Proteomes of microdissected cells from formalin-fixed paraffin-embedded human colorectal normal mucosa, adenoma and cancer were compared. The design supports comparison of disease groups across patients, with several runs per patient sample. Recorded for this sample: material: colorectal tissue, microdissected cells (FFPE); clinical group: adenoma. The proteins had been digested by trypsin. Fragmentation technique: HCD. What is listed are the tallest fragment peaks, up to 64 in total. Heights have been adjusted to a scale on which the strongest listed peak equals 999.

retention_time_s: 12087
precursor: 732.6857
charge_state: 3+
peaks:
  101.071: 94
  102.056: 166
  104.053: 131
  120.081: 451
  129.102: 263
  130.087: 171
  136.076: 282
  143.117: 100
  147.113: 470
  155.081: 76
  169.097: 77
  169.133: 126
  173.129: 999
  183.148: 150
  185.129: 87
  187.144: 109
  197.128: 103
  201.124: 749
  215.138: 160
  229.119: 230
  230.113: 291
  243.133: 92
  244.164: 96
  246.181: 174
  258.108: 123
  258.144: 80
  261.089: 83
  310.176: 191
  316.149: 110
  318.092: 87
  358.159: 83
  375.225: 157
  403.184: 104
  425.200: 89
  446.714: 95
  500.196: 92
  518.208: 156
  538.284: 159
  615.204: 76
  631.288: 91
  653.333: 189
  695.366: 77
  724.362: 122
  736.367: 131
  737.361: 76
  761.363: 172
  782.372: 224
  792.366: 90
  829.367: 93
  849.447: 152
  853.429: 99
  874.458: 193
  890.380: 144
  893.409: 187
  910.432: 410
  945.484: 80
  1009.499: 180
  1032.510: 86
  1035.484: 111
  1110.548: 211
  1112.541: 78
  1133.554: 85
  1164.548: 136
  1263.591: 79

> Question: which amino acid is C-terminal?
Lysine, K.

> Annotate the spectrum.
147.113 -> y1 +K | 246.181 -> y2 +V | 375.225 -> y3 +E | 653.333 -> y5 +FM | 782.372 -> y6 +E | 910.432 -> y7 +Q | 1009.499 -> y8 +V | 1110.548 -> y9 +T | 201.124 -> b2 +SL | 316.149 -> b3 +D | 403.184 -> b4 +S | 518.208 -> b5 +D | 631.288 -> b6 +L | 890.380 -> b9 +SDG | 129.102 -> y1-H2O | 130.087 -> y1-NH3 | 893.409 -> y7-NH3 | 446.714 -> y7-H2O(2+) | 500.196 -> b5-H2O | 173.129 -> a2 | 155.081 -> int. GP | 169.133 -> int. PV-CO | 197.128 -> int. PV | 229.119 -> int. LD | 230.113 -> int. QE-CO | 258.108 -> int. QE | 261.089 -> int. ME | 318.092 -> int. DSD | 101.071 -> immonium Q | 102.056 -> immonium E | 104.053 -> immonium M | 120.081 -> immonium F

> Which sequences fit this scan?
SLDSDLSDGPVTVQEFMEVK [firm, 99%]

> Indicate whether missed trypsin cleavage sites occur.
No.